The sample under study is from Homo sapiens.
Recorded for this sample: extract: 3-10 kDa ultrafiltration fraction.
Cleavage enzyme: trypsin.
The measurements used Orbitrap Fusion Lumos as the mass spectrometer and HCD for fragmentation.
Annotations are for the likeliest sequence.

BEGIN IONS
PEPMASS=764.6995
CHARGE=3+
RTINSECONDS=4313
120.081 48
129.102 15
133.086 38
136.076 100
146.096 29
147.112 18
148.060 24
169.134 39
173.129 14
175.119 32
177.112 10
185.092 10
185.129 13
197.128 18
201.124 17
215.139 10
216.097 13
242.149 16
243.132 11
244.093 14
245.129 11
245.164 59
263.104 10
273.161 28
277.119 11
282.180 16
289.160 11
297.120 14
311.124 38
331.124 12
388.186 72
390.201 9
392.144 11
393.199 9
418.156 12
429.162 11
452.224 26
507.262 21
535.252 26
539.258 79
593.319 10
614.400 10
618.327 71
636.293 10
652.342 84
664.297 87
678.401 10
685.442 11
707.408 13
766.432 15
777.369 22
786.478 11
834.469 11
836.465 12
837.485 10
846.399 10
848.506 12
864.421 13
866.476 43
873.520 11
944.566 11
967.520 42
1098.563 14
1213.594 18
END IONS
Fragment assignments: 120.081 Imm-F, 136.076 Imm-Y, 173.129 internal-LS-CO, 175.119 y1, 197.128 internal-TL-H2O, 201.124 internal-LS, 215.139 internal-TL, 216.097 internal-SQ, 244.093 internal-QD, 245.164 a2, 263.104 internal-FD, 273.161 b2, 277.119 internal-FE, 289.160 y2, 331.124 internal-SQD, 388.186 b3, 390.201 internal-FEL, 392.144 internal-DFE, 418.156 internal-SSQD, 452.224 y3, 507.262 a4, 535.252 b4, 539.258 y4, 652.342 y5, 664.297 b5, 846.399 b7-H2O, 864.421 b7, 866.476 y7, 967.520 y8, 1098.563 y9, 1213.594 y10
Best match: (+26)-VFDFELSSQDMTTLLSYNR
Confidence: fairly confident
Alternatives: nothing close
Monoisotopic mass: 2291.0780 Da
Explained intensity: 63%
Bonds covered: 14 of 18
From protein: Aldo-keto reductase family 1 member B1 (AKR1B1, P15121)
Location: 276-294
Observed mass: 2291.077 Da